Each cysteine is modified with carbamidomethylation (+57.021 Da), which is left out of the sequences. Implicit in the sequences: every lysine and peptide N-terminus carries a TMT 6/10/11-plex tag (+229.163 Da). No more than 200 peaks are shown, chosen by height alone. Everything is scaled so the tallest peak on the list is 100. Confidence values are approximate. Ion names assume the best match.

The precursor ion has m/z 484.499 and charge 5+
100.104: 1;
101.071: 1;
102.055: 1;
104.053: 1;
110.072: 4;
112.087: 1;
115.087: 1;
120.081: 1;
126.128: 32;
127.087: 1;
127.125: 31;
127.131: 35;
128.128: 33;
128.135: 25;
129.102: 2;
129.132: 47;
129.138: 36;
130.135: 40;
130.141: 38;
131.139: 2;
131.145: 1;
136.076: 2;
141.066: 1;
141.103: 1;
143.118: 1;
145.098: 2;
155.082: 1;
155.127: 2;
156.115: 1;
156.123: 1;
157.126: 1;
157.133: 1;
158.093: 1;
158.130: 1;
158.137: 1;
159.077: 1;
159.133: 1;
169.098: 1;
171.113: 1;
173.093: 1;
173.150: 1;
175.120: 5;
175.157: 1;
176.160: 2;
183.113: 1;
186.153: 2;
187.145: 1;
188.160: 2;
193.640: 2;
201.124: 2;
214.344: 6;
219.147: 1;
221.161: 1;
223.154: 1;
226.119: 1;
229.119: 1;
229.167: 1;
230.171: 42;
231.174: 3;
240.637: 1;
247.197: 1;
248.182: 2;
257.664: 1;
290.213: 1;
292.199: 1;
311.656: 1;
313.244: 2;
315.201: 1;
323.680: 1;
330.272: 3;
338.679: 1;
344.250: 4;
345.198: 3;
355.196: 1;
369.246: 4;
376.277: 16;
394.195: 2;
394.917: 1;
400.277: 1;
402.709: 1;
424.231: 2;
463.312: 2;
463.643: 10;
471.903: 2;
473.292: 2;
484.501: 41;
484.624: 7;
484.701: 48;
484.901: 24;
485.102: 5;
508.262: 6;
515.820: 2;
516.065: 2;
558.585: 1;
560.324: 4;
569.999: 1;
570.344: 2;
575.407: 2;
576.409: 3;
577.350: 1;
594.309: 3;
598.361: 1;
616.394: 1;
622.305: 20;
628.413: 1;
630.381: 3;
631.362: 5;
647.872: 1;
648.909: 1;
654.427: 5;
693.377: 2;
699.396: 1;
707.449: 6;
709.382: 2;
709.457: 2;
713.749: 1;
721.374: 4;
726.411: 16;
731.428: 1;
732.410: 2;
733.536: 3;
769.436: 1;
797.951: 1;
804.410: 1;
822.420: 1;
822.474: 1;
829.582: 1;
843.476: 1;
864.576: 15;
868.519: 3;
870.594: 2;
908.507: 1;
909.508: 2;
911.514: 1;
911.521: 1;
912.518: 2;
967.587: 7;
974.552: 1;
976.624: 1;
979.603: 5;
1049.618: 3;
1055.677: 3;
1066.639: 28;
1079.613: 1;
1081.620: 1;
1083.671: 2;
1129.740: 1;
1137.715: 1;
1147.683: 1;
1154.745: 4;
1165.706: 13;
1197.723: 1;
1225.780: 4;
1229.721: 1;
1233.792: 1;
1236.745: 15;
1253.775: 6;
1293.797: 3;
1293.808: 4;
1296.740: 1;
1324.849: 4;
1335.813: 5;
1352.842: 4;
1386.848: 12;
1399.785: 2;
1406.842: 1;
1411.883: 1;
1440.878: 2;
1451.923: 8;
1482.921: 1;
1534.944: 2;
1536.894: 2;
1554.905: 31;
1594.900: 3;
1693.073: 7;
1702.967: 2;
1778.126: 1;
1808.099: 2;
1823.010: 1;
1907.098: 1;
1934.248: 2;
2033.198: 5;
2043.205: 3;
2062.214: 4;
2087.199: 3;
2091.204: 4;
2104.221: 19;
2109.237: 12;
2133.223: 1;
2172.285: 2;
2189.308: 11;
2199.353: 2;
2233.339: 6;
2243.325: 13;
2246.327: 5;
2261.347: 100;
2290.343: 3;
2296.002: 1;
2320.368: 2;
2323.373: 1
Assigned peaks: immonium Q 101.071; immonium M 104.053; immonium R-NH3 112.087; reporter ion 126.128; reporter ion 127.125; reporter ion 127.131; reporter ion 128.128; reporter ion 128.135; reporter ion 129.132; reporter ion 129.138; reporter ion 130.135; reporter ion 130.141; reporter ion 131.139; reporter ion 131.145; b1++ 193.640; cleaved tag 230.171; cleaved tag iso1 231.174; b4-NH3++ 355.196; y1 376.277; b6+++ 394.917; p^5 484.501; p^5 iso1 484.701; p^5 iso2 484.901; p^5 iso3 485.102; b4-NH3 709.382; b4 726.411; y2 733.536; b10-NH3++ 769.436; b11++ 843.476; y3 864.576; y4 979.603; y5-NH3 1049.618; a5 1055.677; y5 1066.639; b5 1083.671; y6 1165.706; a7 1225.780; y7 1236.745; b7 1253.775; a8 1324.849; y8 1335.813; b8 1352.842; b10-H2O 1536.894; b10 1554.905; y9 1693.073; y10 1808.099; y12 2033.198; b12 2043.205
Peptide: RPQDKVAVSDMKK, 0.99
Cleavages seen: 11 of 12; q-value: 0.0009; Precursor neutral mass: 2417.459 Da; Order taken from the database: P2-Q3

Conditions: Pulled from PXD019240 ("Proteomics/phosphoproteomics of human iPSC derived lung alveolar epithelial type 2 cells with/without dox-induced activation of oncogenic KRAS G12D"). Organism of origin: Homo sapiens. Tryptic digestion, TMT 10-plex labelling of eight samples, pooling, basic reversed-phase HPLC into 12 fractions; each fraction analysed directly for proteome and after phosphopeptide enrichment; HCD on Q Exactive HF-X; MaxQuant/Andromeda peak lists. Digestion of the proteins employed trypsin. MS/MS acquired on Q Exactive HF-X. Charge deconvolution was applied to those fragments whose charge was readable.